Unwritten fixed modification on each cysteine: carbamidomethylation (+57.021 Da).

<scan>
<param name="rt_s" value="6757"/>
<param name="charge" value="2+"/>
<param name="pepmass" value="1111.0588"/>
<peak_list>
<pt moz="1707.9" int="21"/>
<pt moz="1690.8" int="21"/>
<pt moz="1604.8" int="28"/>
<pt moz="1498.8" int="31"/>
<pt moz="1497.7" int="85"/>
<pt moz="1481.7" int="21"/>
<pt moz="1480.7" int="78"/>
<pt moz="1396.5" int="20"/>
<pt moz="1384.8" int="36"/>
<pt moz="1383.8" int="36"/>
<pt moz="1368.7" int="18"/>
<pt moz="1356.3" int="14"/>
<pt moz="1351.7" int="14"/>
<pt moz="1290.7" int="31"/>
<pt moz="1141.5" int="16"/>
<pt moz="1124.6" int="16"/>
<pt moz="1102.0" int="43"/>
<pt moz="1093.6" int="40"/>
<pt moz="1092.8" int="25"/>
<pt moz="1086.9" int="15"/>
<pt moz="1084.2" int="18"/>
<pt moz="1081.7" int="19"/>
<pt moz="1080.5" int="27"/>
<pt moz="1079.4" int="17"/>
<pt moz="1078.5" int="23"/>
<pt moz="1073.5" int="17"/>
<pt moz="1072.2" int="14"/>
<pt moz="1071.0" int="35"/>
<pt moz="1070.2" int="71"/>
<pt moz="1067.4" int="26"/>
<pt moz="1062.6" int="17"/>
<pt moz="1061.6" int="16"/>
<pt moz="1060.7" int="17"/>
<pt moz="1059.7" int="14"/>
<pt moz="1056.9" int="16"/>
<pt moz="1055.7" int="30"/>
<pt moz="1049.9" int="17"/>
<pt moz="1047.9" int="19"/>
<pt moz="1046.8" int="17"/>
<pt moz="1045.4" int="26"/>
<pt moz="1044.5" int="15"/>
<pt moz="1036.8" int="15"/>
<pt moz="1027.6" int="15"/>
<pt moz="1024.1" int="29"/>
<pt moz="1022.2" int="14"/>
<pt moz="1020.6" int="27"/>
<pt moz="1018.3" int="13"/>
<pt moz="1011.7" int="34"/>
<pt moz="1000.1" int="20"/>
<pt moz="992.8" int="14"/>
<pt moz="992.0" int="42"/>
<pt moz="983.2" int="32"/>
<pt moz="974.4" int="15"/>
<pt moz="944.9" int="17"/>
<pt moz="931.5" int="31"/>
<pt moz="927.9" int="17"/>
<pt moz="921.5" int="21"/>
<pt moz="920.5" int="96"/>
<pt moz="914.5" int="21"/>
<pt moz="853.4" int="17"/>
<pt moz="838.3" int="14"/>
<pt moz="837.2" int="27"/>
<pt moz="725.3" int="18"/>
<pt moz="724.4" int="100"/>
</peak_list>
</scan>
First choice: QQM[Oxidation]NVGTRPINLEPIFQGY
P(correct): 0.99
Modified residues: oxidation on M3; Formula: C98H153N27O30S; Calculated mass: 2220.0997 Da; Explained intensity: 44%; Bonds covered: 9 of 18; Source protein: Keratin, type II cytoskeletal 2 epidermal (KRT2, P35908); Species: Homo sapiens; Neutral mass: 2220.103 Da; Order not shown by the fragments: M3-V5, G6-R8, P9-I10, N11-L12, P14-I15, F16-Q17
Peak annotations: 724.4 y6 | 725.3 y6 isotope | 853.4 y7 | 914.5 b8-NH3 | 931.5 b8 | 983.2 y17(2+) | 992.0 b17(2+) | 1020.6 b18(2+) | 1080.5 y9 | 1081.7 y9 isotope | 1102.0 precursor-H2O(2+) | 1124.6 b10-NH3 | 1141.5 b10 | 1290.7 y11 | 1351.7 b12-NH3 | 1368.7 b12 | 1480.7 b13-NH3 | 1481.7 b13-NH3 isotope | 1497.7 b13 | 1498.8 b13 isotope | 1604.8 y14 | 1690.8 b15-NH3 | 1707.9 b15

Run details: Sample source (organism): Homo sapiens. Proteins were subjected to digestion with chymotrypsin. Acquired with CID fragmentation. Fragment tolerance: 0.5 m/z.